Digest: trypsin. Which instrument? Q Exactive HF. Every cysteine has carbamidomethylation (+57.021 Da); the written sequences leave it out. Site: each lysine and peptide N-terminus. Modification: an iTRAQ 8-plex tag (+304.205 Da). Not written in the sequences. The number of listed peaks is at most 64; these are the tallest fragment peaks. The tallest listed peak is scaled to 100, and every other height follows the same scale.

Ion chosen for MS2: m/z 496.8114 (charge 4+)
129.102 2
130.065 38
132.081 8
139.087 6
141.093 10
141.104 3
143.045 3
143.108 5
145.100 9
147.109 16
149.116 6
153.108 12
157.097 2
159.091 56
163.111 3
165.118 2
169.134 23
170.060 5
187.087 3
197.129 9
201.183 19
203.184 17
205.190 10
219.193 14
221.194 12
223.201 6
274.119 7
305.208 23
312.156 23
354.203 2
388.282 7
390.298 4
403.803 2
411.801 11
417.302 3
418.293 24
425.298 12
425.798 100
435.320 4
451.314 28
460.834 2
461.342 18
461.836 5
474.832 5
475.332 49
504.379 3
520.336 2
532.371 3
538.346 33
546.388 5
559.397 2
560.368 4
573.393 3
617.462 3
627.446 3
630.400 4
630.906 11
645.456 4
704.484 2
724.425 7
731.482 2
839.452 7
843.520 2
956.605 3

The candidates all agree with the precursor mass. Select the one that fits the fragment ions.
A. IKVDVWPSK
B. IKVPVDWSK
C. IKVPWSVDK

B, which is IKVPVDWSK.

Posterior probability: 99%
Annotation: 425.798 [b2++], 159.091 [imm W], 475.332 [b3++], 538.346 [y2], 451.314 [y1], 418.293 [b1], 305.208 [cleaved tag], 169.134 [internal VP-CO], 312.156 [internal PVD], 630.906 [b6++], 197.129 [internal VP], 724.425 [y3], 839.452 [y4], 274.119 [internal WS], 390.298 [a1], 532.371 [internal KV], 504.379 [internal KV-CO], 573.393 [b5++], 354.203 [y3-NH3++], 520.336 [y2-H2O]